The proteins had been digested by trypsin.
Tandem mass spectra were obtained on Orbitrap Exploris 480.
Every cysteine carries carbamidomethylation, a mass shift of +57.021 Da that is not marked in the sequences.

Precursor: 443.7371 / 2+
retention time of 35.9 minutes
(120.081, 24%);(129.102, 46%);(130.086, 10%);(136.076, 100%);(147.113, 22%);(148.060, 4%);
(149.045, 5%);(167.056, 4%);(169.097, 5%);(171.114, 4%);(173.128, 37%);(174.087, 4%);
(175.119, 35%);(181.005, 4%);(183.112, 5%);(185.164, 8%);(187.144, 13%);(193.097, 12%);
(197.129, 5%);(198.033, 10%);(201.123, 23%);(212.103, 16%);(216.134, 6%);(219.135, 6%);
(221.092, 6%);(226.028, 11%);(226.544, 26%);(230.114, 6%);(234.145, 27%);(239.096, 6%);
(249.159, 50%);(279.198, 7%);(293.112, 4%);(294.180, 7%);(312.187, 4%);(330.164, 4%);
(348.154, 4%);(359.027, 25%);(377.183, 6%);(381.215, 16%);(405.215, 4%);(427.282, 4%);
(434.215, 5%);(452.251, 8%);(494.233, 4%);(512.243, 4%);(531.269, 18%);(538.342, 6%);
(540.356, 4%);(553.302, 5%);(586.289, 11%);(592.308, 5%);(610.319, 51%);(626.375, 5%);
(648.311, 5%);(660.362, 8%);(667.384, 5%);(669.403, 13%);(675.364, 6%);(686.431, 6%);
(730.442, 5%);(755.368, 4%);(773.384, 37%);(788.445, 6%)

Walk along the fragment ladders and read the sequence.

A neutral mass of 885.460 Da follows from the precursor at m/z 443.7371 with charge 2+.

y ladder from the C-terminus, baseline water + proton = 19.018:
y1 147.113: +128.095 = K
y2 234.145: +87.032 = S
y3 381.215: +147.070 = F
y4 452.251: +71.036 = A
y5 553.302: +101.051 = T
y6 610.319: +57.017 = G
y7 773.384: +163.065 = Y
From the last y ion to the intact peptide (MH+): 113.08 = L/I

It matches IYGTAFSK, which is 885.460 Da by calculation. Telling L from I takes more than these masses.

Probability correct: 99%
Ion assignments: 147.113 [y1]; 234.145 [y2]; 381.215 [y3]; 452.251 [y4]; 553.302 [y5]; 610.319 [y6]; 773.384 [y7]; 129.102 [y1-H2O]; 130.086 [y1-NH3]; 216.134 [y2-H2O]; 592.308 [y6-H2O]; 755.368 [y7-H2O]; 249.159 [a2]; 193.097 [int(YG-CO)]; 212.103 [int(GTA-H2O)]; 221.092 [int(YG)]; 230.114 [int(GTA)]; 377.183 [int(GTAF)]; 120.081 [immonium F]; 136.076 [immonium Y]